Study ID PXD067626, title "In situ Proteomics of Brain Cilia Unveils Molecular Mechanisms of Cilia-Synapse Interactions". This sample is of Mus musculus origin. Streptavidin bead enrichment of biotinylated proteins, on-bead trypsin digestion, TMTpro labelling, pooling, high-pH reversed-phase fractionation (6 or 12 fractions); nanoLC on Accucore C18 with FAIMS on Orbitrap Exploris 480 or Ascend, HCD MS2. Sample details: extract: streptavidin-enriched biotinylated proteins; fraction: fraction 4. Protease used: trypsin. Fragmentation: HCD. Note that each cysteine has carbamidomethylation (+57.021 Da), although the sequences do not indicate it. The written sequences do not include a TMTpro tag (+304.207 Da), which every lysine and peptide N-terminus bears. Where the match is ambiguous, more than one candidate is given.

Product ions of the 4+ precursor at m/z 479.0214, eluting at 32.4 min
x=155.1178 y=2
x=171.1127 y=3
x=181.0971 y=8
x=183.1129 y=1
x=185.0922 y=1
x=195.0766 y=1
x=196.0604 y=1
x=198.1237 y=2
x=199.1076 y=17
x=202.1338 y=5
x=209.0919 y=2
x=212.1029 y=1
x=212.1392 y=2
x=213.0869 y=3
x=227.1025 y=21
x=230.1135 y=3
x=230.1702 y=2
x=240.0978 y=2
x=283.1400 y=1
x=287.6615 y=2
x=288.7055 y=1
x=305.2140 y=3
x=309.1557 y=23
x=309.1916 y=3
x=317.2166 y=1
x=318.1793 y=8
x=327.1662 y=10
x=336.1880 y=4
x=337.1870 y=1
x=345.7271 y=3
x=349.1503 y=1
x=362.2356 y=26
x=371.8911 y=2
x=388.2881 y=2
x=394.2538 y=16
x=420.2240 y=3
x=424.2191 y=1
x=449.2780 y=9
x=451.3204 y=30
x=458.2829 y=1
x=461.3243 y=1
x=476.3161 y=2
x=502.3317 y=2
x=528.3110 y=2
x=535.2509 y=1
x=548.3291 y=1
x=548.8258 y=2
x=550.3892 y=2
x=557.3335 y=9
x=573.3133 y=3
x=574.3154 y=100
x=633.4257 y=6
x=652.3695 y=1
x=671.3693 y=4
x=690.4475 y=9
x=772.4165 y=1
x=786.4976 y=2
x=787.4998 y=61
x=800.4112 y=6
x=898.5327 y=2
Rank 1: GPDPEPTQPGT(-18.01)VK
How sure: 90%
Calculated mass: 1912.0551 Da
Intensity explained: 88%
Bonds covered: 10 of 12
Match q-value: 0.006
Precursor neutral mass: 1912.056 Da
Explained peaks: 155.12 (internal T(-18.01)V-CO) | 171.11 (internal PT-CO) | 181.10 (internal PT-H2O) | 183.11 (internal T(-18.01)V) | 185.09 (internal PD-CO) | 199.11 (internal PT) | 209.09 (internal PE-H2O) | 212.10 (internal TQ-H2O) | 213.09 (internal PD) | 227.10 (internal PE) | 230.11 (internal TQ) | 283.14 (internal QPG) | 305.21 (whole tag) | 309.16 (internal PTQ-H2O) | 317.22 (y3++) | 327.17 (internal PTQ) | 337.19 (internal PGT(-18.01)V) | 345.73 (y4++) | 362.24 (b1) | 394.25 (y5++) | 424.22 (internal PTQP) | 449.28 (y6-H2O++) | 451.32 (y1) | 458.28 (y6++) | 548.33 (y8-H2O++) | 548.83 (y8-NH3++) | 550.39 (y2) | 557.33 (y8++) | 574.32 (b3) | 633.43 (y3) | 671.37 (b4) | 690.45 (y4) | 772.42 (a5) | 787.50 (y5) | 800.41 (b5) | 898.53 (y6-NH3)